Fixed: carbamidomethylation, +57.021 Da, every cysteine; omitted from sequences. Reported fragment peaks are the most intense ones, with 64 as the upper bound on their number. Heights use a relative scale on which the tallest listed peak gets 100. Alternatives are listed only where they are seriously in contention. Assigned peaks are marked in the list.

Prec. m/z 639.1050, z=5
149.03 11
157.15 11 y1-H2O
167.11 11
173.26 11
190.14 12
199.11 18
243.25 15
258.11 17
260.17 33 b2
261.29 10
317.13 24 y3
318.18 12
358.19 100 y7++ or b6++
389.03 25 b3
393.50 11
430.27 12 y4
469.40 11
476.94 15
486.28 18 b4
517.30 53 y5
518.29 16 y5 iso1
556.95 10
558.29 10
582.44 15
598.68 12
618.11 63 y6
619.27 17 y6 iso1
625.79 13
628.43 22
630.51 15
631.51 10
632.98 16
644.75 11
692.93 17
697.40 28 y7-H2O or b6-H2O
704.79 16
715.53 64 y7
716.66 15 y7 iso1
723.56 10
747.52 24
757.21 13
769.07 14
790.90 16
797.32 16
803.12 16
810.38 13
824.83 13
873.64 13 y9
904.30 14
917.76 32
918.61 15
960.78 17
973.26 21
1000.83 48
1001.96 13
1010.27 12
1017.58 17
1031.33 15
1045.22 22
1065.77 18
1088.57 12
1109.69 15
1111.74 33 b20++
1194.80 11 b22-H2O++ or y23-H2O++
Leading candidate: MQEPNDAHGAFRPRPSDDEAPSAPTSIAAR [90%]
Modified residues: none
Theoretical neutral mass: 3190.4850 Da
Intensity explained: 42%
Bond coverage: 10 of 29
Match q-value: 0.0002
Observed mass: 3190.489 Da
Order not shown by the fragments: M1-Q2, N5-A20, S22-A23, A28-R30

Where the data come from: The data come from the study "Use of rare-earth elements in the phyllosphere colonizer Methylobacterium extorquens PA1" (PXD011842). The sample analysed here came from Methylorubrum extorquens PA1. Recorded for this sample: strain: PA1; material: bacterial cells. The digesting enzyme was trypsin. The instrument was Orbitrap Fusion, and the fragmentation method was HCD. Fragments were measured at unit resolution, so match them within 0.5 m/z.